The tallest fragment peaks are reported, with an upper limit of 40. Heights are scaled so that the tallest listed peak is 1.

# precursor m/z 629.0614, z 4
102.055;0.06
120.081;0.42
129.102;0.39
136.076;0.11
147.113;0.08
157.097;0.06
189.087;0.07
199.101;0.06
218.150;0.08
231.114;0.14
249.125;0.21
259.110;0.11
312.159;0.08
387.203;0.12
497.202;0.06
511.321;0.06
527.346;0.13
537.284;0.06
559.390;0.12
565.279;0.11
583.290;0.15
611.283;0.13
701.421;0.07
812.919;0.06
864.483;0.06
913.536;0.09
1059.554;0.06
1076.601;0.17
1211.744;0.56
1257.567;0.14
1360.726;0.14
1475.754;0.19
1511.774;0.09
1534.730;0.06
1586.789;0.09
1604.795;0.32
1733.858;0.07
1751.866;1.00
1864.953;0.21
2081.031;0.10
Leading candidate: EFGVDTIFEDFHYEEKPLVAK
Chance of being right: 99%
Mods: none
Explained intensity: 62%
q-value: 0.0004
Identified fragments: 147.113 [y1], 218.150 [y2], 913.536 [y8], 1076.601 [y9], 1360.726 [y11], 1475.754 [y12], 1604.795 [y13], 1751.866 [y14], 1864.953 [y15], 2081.031 [y17], 129.102 [y1-H2O], 1586.789 [y13-H2O], 1733.858 [y14-H2O], 259.110 [b2-H2O], 102.055 [a1], 249.125 [a2], 157.097 [int. GV], 120.081 [imm. F], 136.076 [imm. Y]

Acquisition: Cleaved with trypsin.